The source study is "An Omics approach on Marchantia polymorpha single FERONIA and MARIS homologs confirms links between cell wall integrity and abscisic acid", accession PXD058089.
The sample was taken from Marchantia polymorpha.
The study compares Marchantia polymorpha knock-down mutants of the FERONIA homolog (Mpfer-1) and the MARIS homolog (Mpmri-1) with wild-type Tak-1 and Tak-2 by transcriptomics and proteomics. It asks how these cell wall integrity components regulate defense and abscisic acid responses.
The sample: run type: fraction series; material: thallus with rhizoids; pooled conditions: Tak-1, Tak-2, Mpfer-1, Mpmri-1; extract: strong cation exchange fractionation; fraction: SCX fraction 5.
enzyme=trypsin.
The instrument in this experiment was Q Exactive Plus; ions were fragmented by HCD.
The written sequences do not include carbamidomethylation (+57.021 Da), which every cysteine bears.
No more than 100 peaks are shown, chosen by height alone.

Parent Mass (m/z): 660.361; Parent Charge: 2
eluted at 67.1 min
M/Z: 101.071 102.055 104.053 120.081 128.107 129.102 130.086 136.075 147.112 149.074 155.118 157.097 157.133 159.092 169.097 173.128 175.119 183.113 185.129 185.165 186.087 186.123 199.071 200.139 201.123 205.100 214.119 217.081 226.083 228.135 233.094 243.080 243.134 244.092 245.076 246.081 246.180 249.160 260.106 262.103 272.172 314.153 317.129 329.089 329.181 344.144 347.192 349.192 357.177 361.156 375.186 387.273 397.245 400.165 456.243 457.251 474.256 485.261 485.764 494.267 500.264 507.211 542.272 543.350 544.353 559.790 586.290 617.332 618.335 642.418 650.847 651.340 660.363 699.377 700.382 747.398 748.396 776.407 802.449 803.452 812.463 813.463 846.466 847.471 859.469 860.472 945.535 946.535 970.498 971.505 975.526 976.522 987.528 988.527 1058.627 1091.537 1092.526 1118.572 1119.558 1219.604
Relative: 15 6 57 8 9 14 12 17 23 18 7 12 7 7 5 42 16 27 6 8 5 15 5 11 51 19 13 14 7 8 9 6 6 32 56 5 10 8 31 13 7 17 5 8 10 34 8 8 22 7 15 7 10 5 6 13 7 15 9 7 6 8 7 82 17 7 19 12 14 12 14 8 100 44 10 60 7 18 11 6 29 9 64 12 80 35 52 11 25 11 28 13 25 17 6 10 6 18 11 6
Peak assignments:
175.12	y1
387.27	y3
747.40	y7
846.47	y8
945.54	y9
1058.63	y10
262.10	b3
375.19	b4
474.26	b5
244.09	b3-H2O
357.18	b4-H2O
456.24	b5-H2O
699.38	b8-H2O
347.19	a4
660.36	parent(2+)
700.38	b8-H2O 13C
748.40	y7 13C
847.47	y8 13C
946.54	y9 13C
Ranked matches:
* SSSIVVSGTDLVR (prob. 0.99)
Explained intensity: 27%
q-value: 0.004
Protein: Fumarylacetoacetase (Mp_3g04940, A0AAF6AXJ0)
Residues: 169-181
Precursor neutral mass: 1318.707 Da
Order not fixed by the main ion series: S7-D10, L11-V12